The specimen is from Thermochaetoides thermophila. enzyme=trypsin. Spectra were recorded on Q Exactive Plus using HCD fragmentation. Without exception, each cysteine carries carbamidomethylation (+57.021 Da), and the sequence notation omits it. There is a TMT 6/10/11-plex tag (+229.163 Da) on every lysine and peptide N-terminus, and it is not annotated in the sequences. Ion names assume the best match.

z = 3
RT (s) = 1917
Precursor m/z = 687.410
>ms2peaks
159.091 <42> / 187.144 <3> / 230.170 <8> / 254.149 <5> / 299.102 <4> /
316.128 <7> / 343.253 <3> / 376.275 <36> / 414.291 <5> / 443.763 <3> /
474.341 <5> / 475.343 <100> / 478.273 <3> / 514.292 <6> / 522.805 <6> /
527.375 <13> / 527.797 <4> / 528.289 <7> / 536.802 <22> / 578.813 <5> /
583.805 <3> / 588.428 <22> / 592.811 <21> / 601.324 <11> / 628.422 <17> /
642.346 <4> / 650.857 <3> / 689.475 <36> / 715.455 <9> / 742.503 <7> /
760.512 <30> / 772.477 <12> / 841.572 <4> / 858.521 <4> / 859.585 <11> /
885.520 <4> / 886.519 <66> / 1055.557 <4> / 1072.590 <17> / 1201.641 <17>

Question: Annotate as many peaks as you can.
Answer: immonium W (159.091), intact tag (230.170), WE internal (316.128), b1 (343.253), y1 (376.275), b2 (414.291), y2 (475.343), b3 (527.375), y3 (588.428), b4 (628.422), y4 (689.475), b5 (715.455), y5-H2O (742.503), y5 (760.512), b6 (772.477), y6-H2O (841.572), a7 (858.521), y6 (859.585), b7 (886.519), b8 (1072.590), b9 (1201.641)

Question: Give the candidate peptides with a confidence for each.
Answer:
- IALTSGNWEVATIVK (prob. 99%)

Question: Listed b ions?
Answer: b1, b2, b3, b4, b5, b6, b7, b8 and b9.